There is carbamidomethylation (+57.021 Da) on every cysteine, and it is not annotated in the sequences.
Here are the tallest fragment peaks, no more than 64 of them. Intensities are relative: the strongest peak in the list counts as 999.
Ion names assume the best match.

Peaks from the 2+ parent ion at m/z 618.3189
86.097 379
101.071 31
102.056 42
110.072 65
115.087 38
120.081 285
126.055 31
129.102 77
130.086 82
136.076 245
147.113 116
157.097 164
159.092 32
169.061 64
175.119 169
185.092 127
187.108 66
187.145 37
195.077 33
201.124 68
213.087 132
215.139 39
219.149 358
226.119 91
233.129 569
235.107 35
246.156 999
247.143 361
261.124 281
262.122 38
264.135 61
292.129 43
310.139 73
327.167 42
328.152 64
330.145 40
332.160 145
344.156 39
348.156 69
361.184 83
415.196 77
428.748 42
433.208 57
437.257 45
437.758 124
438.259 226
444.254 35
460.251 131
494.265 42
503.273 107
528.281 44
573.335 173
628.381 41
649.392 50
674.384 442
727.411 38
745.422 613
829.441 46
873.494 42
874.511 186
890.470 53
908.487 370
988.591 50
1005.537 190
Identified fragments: 86.097 = imm(L/I), 136.076 = imm(Y), 157.097 = int. SP-CO, 175.119 = y1, 185.092 = int. SP, 187.145 = int. TI-CO, 213.087 = b2-H2O, 215.139 = int. TI, 233.129 = int. PY-CO, 235.107 = int. YA, 246.156 = y2, 261.124 = int. PY, 310.139 = b3-H2O, 328.152 = b3, 330.145 = int. SPY-H2O, 332.160 = int. PYA, 344.156 = y3-NH3, 348.156 = int. SPY, 361.184 = y3, 433.208 = int. PYAT, 460.251 = y4, 494.265 = y9-H2O 2+, 503.273 = y9 2+, 573.335 = y5, 674.384 = y6, 727.411 = y7-H2O, 745.422 = y7, 890.470 = y8-H2O, 908.487 = y8, 1005.537 = y9
Ranked matches:
1. [Acetyl]-TSPYATIVDAR (0.99)
Modified residues: acetylation on the N-terminus; Molecular formula: C54H86N14O19; Calculated monoisotopic mass: 1234.6194 Da; Precursor error: +3.1 ppm; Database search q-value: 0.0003; Order taken from the database: T1-S2

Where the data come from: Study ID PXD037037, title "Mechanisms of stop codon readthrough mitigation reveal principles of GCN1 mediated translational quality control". The study covers Caenorhabditis elegans and Homo sapiens. Protease: trypsin. These are HCD spectra acquired on Q Exactive HF.